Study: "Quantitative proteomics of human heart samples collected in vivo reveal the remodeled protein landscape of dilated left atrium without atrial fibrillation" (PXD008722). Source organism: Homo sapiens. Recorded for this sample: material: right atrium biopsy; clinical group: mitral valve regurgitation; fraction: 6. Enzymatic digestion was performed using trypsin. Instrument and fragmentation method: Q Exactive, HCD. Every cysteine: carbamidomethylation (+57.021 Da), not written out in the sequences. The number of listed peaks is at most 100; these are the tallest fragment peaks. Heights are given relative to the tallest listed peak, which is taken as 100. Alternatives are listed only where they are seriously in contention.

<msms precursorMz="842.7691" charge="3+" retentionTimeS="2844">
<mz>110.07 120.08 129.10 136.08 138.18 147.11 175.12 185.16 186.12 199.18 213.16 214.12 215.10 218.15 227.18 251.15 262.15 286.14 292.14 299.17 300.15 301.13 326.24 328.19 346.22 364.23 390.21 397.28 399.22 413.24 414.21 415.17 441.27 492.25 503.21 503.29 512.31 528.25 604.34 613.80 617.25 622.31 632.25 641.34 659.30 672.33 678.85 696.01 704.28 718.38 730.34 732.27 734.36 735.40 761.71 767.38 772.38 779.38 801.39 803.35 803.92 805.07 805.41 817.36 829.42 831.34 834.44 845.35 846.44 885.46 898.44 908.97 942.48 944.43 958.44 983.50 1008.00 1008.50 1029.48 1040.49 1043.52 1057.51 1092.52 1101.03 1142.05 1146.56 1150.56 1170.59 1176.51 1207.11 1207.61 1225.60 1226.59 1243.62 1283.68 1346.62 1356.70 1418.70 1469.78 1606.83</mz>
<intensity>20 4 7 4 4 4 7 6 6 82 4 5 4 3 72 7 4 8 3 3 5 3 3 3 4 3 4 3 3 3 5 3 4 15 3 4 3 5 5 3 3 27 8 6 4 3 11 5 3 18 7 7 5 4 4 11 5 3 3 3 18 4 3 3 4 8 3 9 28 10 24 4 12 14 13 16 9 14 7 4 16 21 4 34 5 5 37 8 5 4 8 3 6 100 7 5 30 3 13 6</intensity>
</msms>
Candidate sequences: {"LLVDAMNYHLLPYHQNTLQSR": 0.99}
PTMs: none
Chemical formula: C113H176N32O32S
Theoretical neutral mass: 2525.2849 Da
Share of listed intensity explained: 78%
Bonds covered: 20 of 20
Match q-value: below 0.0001
Protein: Kelch-like protein 31 (KLHL31, Q9H511)
Taxon: Homo sapiens
Peak annotations: immonium H = 110.07, immonium Y = 136.08, y1 = 175.12, int. LV-CO = 185.16, a2 = 199.18, int. LV = 213.16, int. VD = 215.10, b2 = 227.18, int. HL = 251.15, y2 = 262.15, int. VDA = 286.14, int. YH = 301.13, b3 = 326.24, int. LVD = 328.19, int. HLL = 364.23, y3 = 390.21, int. LVDA = 399.22, int. YHL = 414.21, int. NYH = 415.17, b4 = 441.27, y8^2+ = 492.25, y4 = 503.29, b5 = 512.31, int. NYHL = 528.25, y5 = 604.34, y10-NH3^2+ = 613.80, y10^2+ = 622.31, y11^2+ = 678.85, y6 = 718.38, y18^3+ = 734.36, y12^2+ = 735.40, y19^3+ = 767.38, y13^2+ = 803.92, y7-NH3 = 829.42, y7 = 846.44, y14^2+ = 885.46, y15^2+ = 942.48, y8 = 983.50, y16^2+ = 1008.00, y16^2+ iso1 = 1008.50, b9-NH3 = 1040.49, y17^2+ = 1043.52, b9 = 1057.51, y18-NH3^2+ = 1092.52, y18^2+ = 1101.03, y19-NH3^2+ = 1142.05, y9 = 1146.56, y19^2+ = 1150.56, b10 = 1170.59, y20^2+ = 1207.11, y20^2+ iso1 = 1207.61, y10-H2O = 1225.60, y10-NH3 = 1226.59, y10 = 1243.62, b11 = 1283.68, y11 = 1356.70, y12 = 1469.78, y13 = 1606.83
Likely also present: LILGLM[+15.9949]MPPAHYDAK (2+), giving y1 = 147.11, y2 = 218.15, b4 = 397.28, y7 = 801.39, y8 = 898.44, y9 = 1029.48, y10 = 1176.51, y12 = 1346.62